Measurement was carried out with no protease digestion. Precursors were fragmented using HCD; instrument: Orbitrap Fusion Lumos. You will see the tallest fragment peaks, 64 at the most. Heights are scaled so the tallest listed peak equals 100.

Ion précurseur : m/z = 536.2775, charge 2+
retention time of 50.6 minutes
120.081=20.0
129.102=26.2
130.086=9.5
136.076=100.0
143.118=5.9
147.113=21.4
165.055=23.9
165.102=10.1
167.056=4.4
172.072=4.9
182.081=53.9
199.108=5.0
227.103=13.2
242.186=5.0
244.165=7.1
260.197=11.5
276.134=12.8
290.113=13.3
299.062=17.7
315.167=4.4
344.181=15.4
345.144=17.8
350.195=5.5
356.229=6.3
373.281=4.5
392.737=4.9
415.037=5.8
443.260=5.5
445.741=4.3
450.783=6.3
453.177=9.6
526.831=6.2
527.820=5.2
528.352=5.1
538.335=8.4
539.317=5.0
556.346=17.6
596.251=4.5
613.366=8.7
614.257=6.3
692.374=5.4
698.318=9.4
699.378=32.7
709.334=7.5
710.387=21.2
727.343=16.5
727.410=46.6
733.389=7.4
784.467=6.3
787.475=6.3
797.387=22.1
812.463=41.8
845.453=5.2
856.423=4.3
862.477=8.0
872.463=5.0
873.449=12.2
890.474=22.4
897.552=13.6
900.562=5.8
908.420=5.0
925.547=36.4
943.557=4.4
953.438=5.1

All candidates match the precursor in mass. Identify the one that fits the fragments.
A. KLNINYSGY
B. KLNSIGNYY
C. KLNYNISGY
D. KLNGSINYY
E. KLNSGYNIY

Choice B, KLNSIGNYY. Count of matched b and y ions: 5 for A, 10 for B, 5 for C, 8 for D and 6 for E.

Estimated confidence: 99%
Assignments: 136.076 (immonium Y), 182.081 (y1), 242.186 (b2), 315.167 (internal LNS), 345.144 (y2), 356.229 (b3), 443.260 (b4), 445.741 (b8^2+), 528.352 (a5), 538.335 (b5-H2O), 539.317 (b5-NH3), 556.346 (b5), 613.366 (b6), 698.318 (y6-H2O), 710.387 (b7-NH3), 727.410 (b7), 862.477 (a8), 872.463 (b8-H2O), 873.449 (b8-NH3), 890.474 (b8)
Another precursor seems to contribute: LM[+15.9949]DHTIPEV, charge 2, m/z 535.76; its peaks: 344.181 (y3), 614.257 (b5), 727.343 (b6), 953.438 (b8)